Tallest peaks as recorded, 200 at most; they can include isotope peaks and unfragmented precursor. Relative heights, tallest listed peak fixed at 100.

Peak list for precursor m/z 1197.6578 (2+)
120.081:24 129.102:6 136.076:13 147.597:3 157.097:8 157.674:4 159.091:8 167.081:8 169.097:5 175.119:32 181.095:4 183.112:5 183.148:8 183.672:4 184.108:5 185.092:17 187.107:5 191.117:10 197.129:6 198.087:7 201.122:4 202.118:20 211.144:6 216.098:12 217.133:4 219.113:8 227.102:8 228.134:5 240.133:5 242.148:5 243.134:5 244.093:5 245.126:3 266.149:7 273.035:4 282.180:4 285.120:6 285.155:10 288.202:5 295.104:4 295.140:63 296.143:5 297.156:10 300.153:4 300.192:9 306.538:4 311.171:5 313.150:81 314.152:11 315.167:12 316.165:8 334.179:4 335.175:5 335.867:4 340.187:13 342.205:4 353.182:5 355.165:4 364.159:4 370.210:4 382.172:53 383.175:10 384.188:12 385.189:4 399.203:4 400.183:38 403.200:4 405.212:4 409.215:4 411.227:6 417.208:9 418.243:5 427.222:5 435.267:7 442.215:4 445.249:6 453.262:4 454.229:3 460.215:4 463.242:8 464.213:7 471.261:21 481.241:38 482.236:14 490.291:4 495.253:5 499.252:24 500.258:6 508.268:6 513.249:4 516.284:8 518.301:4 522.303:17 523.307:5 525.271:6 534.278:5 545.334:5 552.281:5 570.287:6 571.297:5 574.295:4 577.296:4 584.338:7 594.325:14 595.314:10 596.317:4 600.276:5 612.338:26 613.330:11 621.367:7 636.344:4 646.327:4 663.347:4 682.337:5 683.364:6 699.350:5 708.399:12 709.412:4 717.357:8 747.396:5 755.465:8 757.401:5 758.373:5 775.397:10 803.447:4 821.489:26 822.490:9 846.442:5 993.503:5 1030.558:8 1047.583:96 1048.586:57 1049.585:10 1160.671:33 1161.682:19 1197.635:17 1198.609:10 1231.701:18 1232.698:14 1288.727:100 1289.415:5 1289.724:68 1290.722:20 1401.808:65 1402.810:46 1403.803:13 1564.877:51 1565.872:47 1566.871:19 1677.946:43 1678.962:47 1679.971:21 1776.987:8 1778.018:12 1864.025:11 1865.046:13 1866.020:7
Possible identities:
* AFPSQSVLYLGALPELSVSFLR, almost certain
Mods: none | Error: +0.7 ppm | Protein: Fructose repressor (Catabolite repressor/activator) (LacI-family transcriptional regulator) (fruR, B4F121) | Residues: 176-197 | Residues whose order the peaks leave open: A1-F2, S6-V7, P14-E15
Peak assignments:
175.119 y1
288.202 y2
435.267 y3
522.303 y4
621.367 y5
708.399 y6
821.489 y7
1047.583 y9
1160.671 y10
1231.701 y11
1288.727 y12
1401.808 y13
1564.877 y14
1677.946 y15
1864.025 y17
219.113 b2
316.165 b3
403.200 b4
717.357 b7
993.503 b9
418.243 y3-NH3
1030.558 y9-NH3
636.344 y12-NH3++
513.249 b5-H2O
600.276 b6-H2O
699.350 b7-H2O
191.117 a2
157.097 int(PS-CO)
167.081 int(PS-H2O)
169.097 int(SV-H2O)
183.112 int(LS-H2O)
183.148 int(LP-CO)
185.092 int(PS)
187.107 int(SV)
198.087 int(SQ-H2O)
201.122 int(LS)
211.144 int(LP)
216.098 int(SQ)
217.133 int(FP-CO)
227.102 int(PE)
242.148 int(LGA)
243.134 int(EL)
245.126 int(FP)
282.180 int(ALP)
295.140 int(PSQ-H2O)
297.156 int(QSV-H2O)
300.192 int(SVL)
313.150 int(PSQ)
315.167 int(QSV)
340.187 int(LPE)
400.183 int(PSQS)
405.212 int(YLGA)
460.215 int(FPSQ)
499.252 int(PSQSV)
612.338 int(PSQSVL)
120.081 Imm-F
136.076 Imm-Y
296.143 int(PSQ-H2O) isotope
314.152 int(PSQ) isotope
500.258 int(PSQSV) isotope
523.307 y4 isotope
822.490 y7 isotope
1048.586 y9 isotope
1049.585 y9 2nd isotope
1161.682 y10 isotope
1232.698 y11 isotope
1289.724 y12 isotope
1290.722 y12 2nd isotope
1402.810 y13 isotope
1403.803 y13 2nd isotope
1565.872 y14 isotope
1566.871 y14 2nd isotope
1678.962 y15 isotope
1679.971 y15 2nd isotope

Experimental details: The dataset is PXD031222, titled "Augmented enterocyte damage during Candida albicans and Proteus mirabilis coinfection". Species listed for the study: Candida albicans and Proteus mirabilis HI4320. Sample details: strain: HI4320; medium: KBM cell culture medium; treatment: none (unconditioned medium); time: 5 h. The protease here was trypsin. Instrument used: Q Exactive HF.